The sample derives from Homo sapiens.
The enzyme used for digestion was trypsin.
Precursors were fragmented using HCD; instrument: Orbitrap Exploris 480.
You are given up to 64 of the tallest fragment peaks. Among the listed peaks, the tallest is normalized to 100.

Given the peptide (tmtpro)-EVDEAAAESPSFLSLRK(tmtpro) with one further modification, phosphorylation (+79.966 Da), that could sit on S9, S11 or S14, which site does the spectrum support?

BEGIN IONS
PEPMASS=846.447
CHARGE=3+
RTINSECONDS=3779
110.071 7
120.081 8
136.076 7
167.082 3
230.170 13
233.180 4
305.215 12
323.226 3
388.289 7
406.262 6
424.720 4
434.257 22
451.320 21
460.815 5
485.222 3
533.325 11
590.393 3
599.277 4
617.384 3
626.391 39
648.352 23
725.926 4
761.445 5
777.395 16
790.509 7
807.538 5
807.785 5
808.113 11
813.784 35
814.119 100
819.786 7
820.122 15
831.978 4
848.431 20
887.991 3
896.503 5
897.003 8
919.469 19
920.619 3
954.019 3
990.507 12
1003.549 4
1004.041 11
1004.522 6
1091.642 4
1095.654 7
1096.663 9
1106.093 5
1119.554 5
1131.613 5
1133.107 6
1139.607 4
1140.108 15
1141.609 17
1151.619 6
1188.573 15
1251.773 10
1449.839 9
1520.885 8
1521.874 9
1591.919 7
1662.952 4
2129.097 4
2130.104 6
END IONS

The modification is located at S9, i.e. (tmtpro)-EVDEAAAES(ph)PSFLSLRK(tmtpro). It is S9, and not S11, that fits y8++ at 626.391 and y8 at 1251.773. y8++ at 626.391, y4 at 807.538 and y8 at 1251.773 can be matched with the modification on S9, but not with it on S14.

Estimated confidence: confident, 99%
Labelled peaks: 451.320 y1 +K(tmtpro); 807.538 y4 +SLR; 920.619 y5 +L; 460.815 y5++; 1251.773 y8 +PSF; 626.391 y8++; 434.257 b1 +(tmtpro)-E; 533.325 b2 +V; 648.352 b3 +D; 777.395 b4 +E; 848.431 b5 +A; 919.469 b6 +A; 990.507 b7 +A; 1119.554 b8 +E; 590.393 y2-NH3; 790.509 y4-NH3; 617.384 y8-H2O++; 1449.839 y10-H3PO4; 1520.885 y11-H3PO4; 1591.919 y12-H3PO4; 1662.952 y13-H3PO4; 831.978 y13-H3PO4++; 896.503 y14-H3PO4++; 954.019 y15-H3PO4++; 1003.549 y16-H3PO4++; 1188.573 b9-H3PO4; 406.262 a1; 813.784 prec-H3PO4+++; 120.081 immonium F; 305.215 tag ion; 814.119 prec-H3PO4+++ isotope; 897.003 y14-H3PO4++ isotope